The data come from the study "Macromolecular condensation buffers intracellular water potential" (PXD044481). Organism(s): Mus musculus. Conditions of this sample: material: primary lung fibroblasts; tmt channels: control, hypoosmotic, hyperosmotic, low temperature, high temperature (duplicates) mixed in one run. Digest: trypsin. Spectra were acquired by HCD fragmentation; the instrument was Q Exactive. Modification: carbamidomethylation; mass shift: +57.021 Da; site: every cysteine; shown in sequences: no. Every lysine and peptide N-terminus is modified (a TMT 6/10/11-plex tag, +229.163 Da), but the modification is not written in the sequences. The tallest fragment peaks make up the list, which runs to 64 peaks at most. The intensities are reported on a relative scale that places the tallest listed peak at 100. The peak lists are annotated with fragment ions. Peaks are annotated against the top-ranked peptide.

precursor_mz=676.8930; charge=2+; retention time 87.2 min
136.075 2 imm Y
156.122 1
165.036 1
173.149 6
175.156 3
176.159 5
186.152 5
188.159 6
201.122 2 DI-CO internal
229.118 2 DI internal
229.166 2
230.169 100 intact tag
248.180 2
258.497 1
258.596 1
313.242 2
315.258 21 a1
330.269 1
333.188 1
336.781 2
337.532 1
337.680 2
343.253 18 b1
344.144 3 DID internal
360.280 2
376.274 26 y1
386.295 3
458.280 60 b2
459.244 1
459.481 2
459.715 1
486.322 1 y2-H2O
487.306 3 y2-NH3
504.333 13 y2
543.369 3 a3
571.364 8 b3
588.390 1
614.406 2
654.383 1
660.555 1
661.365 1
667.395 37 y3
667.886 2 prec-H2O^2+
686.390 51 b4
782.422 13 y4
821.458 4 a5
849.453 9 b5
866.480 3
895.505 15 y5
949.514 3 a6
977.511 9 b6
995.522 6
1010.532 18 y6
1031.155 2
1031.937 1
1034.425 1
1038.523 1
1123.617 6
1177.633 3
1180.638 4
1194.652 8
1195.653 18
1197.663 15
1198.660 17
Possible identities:
  IDIDYQK - 99%
Modified residues: only the fixed ones
Monoisotopic mass: 1351.7753 Da
Mass error: -2.9 ppm
Backbone bonds with an ion: 6 of 6
Protein: Splicing factor 3B subunit 2 (Sf3b2, Q3UJB0)
Location: 547-553
Precursor neutral mass: 1351.771 Da
Residues the ladder does not order: none